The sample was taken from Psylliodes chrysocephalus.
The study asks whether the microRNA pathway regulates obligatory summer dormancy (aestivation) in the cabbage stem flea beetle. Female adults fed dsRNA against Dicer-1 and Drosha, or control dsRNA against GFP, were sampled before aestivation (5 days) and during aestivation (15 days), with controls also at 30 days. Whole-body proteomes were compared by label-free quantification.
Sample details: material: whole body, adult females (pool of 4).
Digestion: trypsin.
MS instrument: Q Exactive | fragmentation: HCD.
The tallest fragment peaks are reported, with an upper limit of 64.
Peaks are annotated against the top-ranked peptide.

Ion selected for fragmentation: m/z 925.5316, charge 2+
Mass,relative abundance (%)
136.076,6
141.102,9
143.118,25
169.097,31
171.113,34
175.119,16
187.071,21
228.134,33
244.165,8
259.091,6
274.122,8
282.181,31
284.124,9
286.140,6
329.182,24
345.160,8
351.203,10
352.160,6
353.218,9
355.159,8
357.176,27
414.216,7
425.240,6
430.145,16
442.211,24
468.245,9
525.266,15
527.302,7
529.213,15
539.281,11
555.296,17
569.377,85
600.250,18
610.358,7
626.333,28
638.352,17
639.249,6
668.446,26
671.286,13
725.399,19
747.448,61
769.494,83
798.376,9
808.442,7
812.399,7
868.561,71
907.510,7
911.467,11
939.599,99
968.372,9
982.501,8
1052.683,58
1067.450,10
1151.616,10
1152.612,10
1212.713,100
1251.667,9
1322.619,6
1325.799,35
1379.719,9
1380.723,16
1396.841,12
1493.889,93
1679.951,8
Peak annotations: y1 (175.119), y5 (569.377), y6 (668.446), y7 (769.494), y8 (868.561), y9 (939.599), y10 (1052.683), y11 (1212.713), y12 (1325.799), y13 (1396.841), y14 (1493.889), y14++ (747.448), y16 (1679.951), b2 (171.113), b3 (228.134), b4 (357.176), b6 (525.266), b7 (638.352), b8 (798.376), b9 (911.467), b10 (982.501), a2 (143.118), a4 (329.182), a7 (610.358), int PA-CO (141.102), int PA (169.097), int GE (187.071), int LC[Carbamidomethyl] (274.122), int PAL (282.181), int GEP (284.124), int VGE (286.140), int ALC[Carbamidomethyl] (345.160), int GEPA (355.159), int PALC[Carbamidomethyl] (442.211), int PALC[Carbamidomethyl]L (555.296), int PALC[Carbamidomethyl]LA (626.333)
Rank 1: AVGEPALC[Carbamidomethyl]LAVTVPLAIR
Reliability: 99%
Could also be: none
Mods: carbamidomethylation on C8; Molecular formula: C83H144N22O23S; Calculated monoisotopic mass: 1849.0495 Da; Precursor mass error: -0.5 ppm; Bonds covered: 13 of 17; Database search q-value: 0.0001; Organism: Psylliodes chrysocephalus